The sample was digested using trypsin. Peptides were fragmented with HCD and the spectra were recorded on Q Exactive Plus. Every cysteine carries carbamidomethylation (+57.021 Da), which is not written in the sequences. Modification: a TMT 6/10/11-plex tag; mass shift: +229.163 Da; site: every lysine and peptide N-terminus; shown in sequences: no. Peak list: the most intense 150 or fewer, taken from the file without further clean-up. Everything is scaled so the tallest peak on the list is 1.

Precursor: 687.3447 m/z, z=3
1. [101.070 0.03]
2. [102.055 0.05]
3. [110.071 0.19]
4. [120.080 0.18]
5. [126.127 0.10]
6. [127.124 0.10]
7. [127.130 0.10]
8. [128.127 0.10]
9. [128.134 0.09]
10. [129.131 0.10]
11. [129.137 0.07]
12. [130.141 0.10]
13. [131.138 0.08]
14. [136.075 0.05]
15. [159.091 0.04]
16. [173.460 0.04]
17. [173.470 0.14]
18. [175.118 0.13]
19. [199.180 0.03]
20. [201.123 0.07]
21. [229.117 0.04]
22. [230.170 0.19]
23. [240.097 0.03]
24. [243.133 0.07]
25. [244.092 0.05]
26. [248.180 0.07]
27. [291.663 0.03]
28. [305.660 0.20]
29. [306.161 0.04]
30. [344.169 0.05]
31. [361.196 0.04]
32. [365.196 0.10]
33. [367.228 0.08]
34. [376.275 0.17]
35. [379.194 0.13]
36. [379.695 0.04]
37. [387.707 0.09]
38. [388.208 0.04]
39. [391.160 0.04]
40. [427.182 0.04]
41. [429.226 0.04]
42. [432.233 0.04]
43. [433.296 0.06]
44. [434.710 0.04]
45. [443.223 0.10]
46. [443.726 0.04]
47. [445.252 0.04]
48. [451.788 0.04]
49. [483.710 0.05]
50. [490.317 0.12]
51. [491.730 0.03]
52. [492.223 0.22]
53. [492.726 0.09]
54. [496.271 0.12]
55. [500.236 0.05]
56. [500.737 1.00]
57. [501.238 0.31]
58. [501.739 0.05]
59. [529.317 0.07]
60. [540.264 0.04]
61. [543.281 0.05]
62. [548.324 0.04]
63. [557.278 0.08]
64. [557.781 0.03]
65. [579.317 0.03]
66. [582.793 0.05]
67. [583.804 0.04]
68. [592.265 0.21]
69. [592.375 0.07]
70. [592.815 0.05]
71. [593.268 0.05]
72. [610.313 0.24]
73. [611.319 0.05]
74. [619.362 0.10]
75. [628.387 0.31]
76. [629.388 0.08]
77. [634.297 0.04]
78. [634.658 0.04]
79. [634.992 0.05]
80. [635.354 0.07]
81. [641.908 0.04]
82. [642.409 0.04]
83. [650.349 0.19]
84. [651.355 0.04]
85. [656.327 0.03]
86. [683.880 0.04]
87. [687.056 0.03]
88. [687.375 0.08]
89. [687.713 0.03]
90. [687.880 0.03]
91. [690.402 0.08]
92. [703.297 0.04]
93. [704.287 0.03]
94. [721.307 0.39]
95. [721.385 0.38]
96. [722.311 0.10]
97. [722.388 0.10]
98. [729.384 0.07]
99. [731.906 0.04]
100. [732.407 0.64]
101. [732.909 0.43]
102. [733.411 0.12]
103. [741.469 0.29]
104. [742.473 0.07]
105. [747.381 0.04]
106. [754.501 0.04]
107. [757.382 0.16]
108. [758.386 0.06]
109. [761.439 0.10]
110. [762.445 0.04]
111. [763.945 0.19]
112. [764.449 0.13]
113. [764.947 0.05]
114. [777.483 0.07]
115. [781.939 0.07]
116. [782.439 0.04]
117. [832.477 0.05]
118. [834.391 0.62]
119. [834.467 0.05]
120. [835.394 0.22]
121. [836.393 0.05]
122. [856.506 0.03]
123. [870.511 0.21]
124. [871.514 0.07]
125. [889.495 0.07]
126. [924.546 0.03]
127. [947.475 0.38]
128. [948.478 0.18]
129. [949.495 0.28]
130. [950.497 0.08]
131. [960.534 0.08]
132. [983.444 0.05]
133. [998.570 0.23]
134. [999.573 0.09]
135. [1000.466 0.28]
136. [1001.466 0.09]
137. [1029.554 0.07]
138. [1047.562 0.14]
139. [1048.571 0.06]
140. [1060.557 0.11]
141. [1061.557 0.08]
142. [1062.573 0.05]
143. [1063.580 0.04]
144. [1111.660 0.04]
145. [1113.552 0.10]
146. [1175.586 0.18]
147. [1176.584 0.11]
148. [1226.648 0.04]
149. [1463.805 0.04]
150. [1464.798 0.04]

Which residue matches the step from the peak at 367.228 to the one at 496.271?
A residue mass of 129.043, that of glutamate (E), matches the observed gap of 129.043.

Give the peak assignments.
- imm Q, 101.07
- imm E, 102.06
- imm H, 110.07
- imm F, 120.08
- reporter, 126.13
- reporter, 127.12
- reporter, 127.13
- reporter, 128.13
- reporter, 128.13
- reporter, 129.13
- reporter, 129.14
- reporter, 130.14
- reporter, 131.14
- imm W, 159.09
- y1, 175.12
- internal DL-CO, 201.12
- internal DL, 229.12
- cleaved tag, 230.17
- internal LE, 243.13
- internal EN, 244.09
- b3++, 305.66
- b3++ isotope, 306.16
- y2-NH3, 344.17
- y2, 361.20
- b1, 367.23
- b4++, 379.19
- b4++ isotope, 379.70
- internal ENF, 391.16
- y3, 432.23
- b5-NH3++, 434.71
- b5++, 443.22
- b5++ isotope, 443.73
- b6-H2O++, 491.73
- b6-NH3++, 492.22
- b6-NH3++ isotope, 492.73
- b2, 496.27
- b6++, 500.74
- b6++ isotope, 501.24
- b6++ 2nd isotope, 501.74
- b7++, 557.28
- b7++ isotope, 557.78
- y4, 592.27
- y4 isotope, 593.27
- b3, 610.31
- b3 isotope, 611.32
- y5-H2O, 703.30
- y5-NH3, 704.29
- y5, 721.31
- y5 isotope, 722.31
- a4, 729.38
- b4, 757.38
- b4 isotope, 758.39
- y6, 834.39
- y6 isotope, 835.39
- y6 2nd isotope, 836.39
- y7, 947.48
- y7 isotope, 948.48
- b6-NH3, 983.44
- b6, 1000.47
- b6 isotope, 1001.47
- y8, 1060.56
- y8 isotope, 1061.56
- b7, 1113.55
- y9, 1175.59
- y9 isotope, 1176.58

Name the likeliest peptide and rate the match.
HENFQDLLLECAWR
Estimated confidence: 0.99

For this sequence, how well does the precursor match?
Computed m/z 687.3456, giving -1.2 ppm error.

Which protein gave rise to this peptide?
Non-specific serine/threonine protein kinase (CTHT_0029300, G0S842, Chaetomium thermophilum), residues 2836 to 2849.

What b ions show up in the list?
b1, b2, b3, b4, b5, b6 and b7.